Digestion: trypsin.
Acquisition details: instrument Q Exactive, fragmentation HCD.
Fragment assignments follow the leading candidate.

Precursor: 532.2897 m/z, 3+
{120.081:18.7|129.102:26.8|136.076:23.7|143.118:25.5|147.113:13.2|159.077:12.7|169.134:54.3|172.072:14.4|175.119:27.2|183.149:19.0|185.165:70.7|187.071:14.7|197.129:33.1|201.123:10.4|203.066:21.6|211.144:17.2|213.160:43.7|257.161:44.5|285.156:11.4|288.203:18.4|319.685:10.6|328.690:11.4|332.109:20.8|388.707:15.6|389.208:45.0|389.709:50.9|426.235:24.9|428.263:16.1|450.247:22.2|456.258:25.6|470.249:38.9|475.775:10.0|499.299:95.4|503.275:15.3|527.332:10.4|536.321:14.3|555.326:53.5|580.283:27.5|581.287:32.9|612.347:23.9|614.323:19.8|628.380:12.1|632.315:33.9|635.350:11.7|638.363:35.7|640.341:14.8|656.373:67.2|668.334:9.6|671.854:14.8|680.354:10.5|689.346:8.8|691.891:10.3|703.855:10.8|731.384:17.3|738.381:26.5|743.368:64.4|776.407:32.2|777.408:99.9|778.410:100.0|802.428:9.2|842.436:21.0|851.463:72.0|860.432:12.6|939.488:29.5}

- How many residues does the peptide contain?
  Length: 14 residues.

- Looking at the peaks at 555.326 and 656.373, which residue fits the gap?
  Measured gap 101.047 versus residue mass 101.048: a match to threonine (T).

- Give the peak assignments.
  175.119 is y1 | 288.203 is y2 | 499.299 is y4 | 614.323 is y5 | 743.368 is y6 | 842.436 is y7 | 939.488 is y8 | 470.249 is y8^2 | 456.258 is b4 | 555.326 is b5 | 656.373 is b6 | 328.690 is b6^2 | 638.363 is b6-18 | 319.685 is b6-18^2 | 428.263 is a4 | 527.332 is a5 | 628.380 is a6

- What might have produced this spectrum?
  RVEAVTPVEDPNLR, confident, 99%
Likely co-fragmented peptide: SDEVEAAWR (2+), giving 203.066 is b2 | 332.109 is b3 | 503.275 is y4 | 632.315 is y5 | 731.384 is y6 | 860.432 is y7